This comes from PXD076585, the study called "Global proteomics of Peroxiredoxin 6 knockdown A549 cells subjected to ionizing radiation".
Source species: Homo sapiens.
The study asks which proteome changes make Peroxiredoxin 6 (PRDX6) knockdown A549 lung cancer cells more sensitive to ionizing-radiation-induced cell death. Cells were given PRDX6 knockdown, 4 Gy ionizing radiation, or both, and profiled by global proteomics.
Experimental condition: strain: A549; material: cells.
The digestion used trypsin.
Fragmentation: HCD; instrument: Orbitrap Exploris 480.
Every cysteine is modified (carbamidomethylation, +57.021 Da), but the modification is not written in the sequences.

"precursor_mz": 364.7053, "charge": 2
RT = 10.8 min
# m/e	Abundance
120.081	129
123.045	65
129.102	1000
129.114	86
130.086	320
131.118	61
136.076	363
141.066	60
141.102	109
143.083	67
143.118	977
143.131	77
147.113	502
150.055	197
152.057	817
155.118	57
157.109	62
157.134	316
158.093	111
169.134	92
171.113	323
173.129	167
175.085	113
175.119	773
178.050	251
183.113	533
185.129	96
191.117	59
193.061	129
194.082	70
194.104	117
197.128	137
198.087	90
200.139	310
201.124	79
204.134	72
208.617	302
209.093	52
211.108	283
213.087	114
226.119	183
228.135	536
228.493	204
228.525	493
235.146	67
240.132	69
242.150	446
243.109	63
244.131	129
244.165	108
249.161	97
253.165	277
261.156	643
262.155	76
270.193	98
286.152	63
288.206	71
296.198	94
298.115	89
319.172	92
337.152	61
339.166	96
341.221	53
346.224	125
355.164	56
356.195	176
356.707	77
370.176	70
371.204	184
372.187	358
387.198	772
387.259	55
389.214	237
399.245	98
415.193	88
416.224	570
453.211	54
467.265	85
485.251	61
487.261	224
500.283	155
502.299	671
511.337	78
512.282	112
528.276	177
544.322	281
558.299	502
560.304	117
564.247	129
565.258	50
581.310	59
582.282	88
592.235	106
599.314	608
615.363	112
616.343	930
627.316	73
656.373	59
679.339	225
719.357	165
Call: GLAAPGSR
Chance of being right: 98%
Lower-ranked matches: none close
Formula: C30H53N11O10
Precursor mass error: -2.2 ppm
Backbone bonds with an ion: 6 of 7
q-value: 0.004
Residues whose order the peaks leave open: G1-L2
Assignments: imm. R (129.114) | a2 (143.118) | y1-H2O (157.109) | y1-NH3 (158.093) | b2 (171.113) | y1 (175.119) | y4++ (208.617) | internal APG (226.119) | internal AAP (240.132) | b3 (242.150) | y5++ (244.131) | y2 (262.155) | y3 (319.172) | precursor-NH3++ (356.195) | y4 (416.224) | b6 (467.265) | y5 (487.261) | y6 (558.299)